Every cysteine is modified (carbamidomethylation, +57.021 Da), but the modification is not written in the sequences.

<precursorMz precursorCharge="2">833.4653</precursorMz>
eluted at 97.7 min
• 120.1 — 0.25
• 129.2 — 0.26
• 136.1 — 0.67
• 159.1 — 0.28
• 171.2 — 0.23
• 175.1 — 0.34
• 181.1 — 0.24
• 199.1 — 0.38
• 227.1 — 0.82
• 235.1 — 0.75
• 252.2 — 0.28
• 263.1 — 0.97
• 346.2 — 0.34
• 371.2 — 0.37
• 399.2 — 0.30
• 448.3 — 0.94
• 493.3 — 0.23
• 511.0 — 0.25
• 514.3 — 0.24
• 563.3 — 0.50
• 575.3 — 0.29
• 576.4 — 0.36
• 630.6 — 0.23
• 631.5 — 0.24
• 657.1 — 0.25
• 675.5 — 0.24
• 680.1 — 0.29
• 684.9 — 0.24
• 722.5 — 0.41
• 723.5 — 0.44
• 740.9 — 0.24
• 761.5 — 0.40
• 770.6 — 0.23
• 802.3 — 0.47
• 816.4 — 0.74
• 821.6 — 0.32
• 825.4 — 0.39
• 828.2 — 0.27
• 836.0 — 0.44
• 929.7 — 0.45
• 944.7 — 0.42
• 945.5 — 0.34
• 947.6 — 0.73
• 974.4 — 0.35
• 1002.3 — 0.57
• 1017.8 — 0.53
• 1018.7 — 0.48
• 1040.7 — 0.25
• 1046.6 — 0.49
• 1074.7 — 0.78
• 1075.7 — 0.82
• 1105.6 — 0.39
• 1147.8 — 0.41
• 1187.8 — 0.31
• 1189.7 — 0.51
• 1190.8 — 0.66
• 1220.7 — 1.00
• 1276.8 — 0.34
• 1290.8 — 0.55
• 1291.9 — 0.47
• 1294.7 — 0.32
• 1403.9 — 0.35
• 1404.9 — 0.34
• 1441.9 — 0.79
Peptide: YVLTDGPVVFSLISR (near certain, 99%)
PTMs: none
Molecular formula: C78H124N18O22
Calculated mass: 1664.9138 Da
Precursor mass error: +1.4 ppm
Matched intensity: 24%
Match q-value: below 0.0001
Taxon: Toxoplasma gondii
Fragment matches:
120.1  Imm-F
175.1  y1
235.1  a2
263.1  b2
575.3  y5
631.5  b6-H2O
722.5  y6
821.6  y7
944.7  b9
1017.8  y9
1074.7  y10
1189.7  y11
1290.8  y12
1403.9  y13

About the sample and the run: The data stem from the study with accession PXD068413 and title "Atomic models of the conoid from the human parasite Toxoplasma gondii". Material from Toxoplasma gondii was analysed. Digested with trypsin. The experiment used Orbitrap Eclipse as its mass spectrometer. Expect fragment mass errors of up to 0.5 m/z.